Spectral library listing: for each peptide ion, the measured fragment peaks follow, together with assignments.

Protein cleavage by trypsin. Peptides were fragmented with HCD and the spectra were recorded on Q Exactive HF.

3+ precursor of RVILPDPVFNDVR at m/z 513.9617
110.072 2
120.081 71 b(2)-NH3++
129.102 5
130.086 4
136.076 9
143.118 5
147.113 4
166.087 21
169.133 12 int PV-CO
171.113 4
175.119 11 y(1)+
197.129 5 int PV
199.181 6 int IL-CO
201.123 9
207.113 8
213.087 8 int PD
216.098 7
227.175 3 int IL
233.151 2
233.165 100 b(4)-NH3++
235.108 8
253.118 59
261.160 28
274.187 26 y(2)+
302.663 9
302.685 3
346.184 4
348.192 12
369.261 2 b(3)+
454.349 4 a(4)+
459.267 4
482.345 17 b(4)+
503.257 5 y(4)+
573.313 4
574.294 6
650.327 24 y(5)+
694.425 35 b(6)+
698.362 4
749.396 4 y(6)+
846.447 7 y(7)+
Estimated confidence: 99%

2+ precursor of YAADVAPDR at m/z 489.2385
101.071 13
102.055 11
104.053 18
110.072 10
129.102 16
130.086 9
136.076 100 Y immonium
145.097 5
147.113 14
159.092 8
175.119 29 y(1)+
185.165 5
199.072 7
199.181 9
207.113 62 a(2)+
216.098 14
226.082 6
227.176 6
235.108 38 b(2)+
244.093 7
245.077 10
246.181 7
249.160 8
302.670 16
303.178 16
317.128 6
370.172 9 y(3)-NH3+
387.199 11 y(3)+
418.205 7
421.170 5 b(4)+
458.235 20 y(4)+
547.247 12
548.304 9
557.304 29 y(5)+
661.389 7
672.332 18 y(6)+
733.326 15
743.369 39 y(7)+
814.406 13 y(8)+
846.467 7
Estimated confidence: 99%

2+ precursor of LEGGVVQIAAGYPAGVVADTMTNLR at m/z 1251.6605
129.103 10
175.119 12 y(1)+
214.119 14 int GGV
228.134 22 int VQ
242.150 9 int QI
243.134 9 b(2)+
297.156 10
302.667 8
313.187 20 int QIA
325.151 17
327.203 10 int VVQ
341.218 10 int VQI
343.161 18 int EGGV
357.176 10 b(4)+
411.223 8
424.220 21
428.250 16 a(5)+
441.246 9
442.229 12
456.246 19 b(5)+
510.293 9
527.321 10 a(6)+
554.330 9
555.312 14 b(6)+
570.287 9
665.360 11 b(7)-H2O+
683.373 27 b(7)+
735.382 35 y(6)+
754.409 8
796.457 16 b(8)+
850.406 8 y(7)+
867.497 10 b(9)+
921.443 16 y(8)+
1020.514 20 y(9)+
1176.603 11 y(11)+
1344.696 100 y(13)+
1507.755 12 y(14)+
1564.782 30 y(15)+
1635.817 18 y(16)+
1706.856 27 y(17)+
Estimated confidence: 99%